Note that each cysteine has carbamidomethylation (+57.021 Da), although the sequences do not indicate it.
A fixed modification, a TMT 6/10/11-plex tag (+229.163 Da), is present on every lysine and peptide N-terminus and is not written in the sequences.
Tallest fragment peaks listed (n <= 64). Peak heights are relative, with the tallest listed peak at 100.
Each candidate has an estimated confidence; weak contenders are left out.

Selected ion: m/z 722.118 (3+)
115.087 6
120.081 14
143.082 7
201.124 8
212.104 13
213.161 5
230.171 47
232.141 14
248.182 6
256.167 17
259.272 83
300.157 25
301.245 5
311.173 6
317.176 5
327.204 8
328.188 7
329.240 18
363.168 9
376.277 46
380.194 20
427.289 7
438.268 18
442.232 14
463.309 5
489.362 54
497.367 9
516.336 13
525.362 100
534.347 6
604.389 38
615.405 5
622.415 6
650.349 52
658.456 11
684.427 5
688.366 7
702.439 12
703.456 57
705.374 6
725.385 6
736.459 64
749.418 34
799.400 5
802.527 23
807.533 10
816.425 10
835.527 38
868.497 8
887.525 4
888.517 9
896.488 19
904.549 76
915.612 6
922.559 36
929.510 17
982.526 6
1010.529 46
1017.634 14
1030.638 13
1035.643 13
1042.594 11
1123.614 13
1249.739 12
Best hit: VPVPNVSLVDLVVDLK
How sure: near certain, 99%
Next best: none found
Theoretical neutral mass: 2163.3284 Da; Explained intensity: 56%; Backbone bonds with an ion: 14 of 15; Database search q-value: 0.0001; Observed mass: 2163.332 Da; Residues whose order the peaks leave open: P2-V3
Assignments:
376.277	y1
489.362	y2
604.389	y3
703.456	y4
802.527	y5
915.612	y6
1030.638	y7
329.240	b1
525.362	b3
622.415	b4
736.459	b5
835.527	b6
922.559	b7
1035.643	b8
1249.739	b10
904.549	b7-H2O
1017.634	b8-H2O
301.245	a1
497.367	a3
807.533	a6
201.124	internal-SL
212.104	internal-PN
213.161	internal-LV
311.173	internal-VPN
328.188	internal-LVD
230.171	tag ion

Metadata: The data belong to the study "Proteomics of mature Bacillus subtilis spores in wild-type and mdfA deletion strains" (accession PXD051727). The sample analysed here came from Bacillus subtilis PY79. Conditions of this sample: strain: PY79; material: mature spores; extract: high pH reversed-phase peptide fraction; fraction: 6. Enzymatic digestion was performed using trypsin. Acquisition was done on Orbitrap Fusion.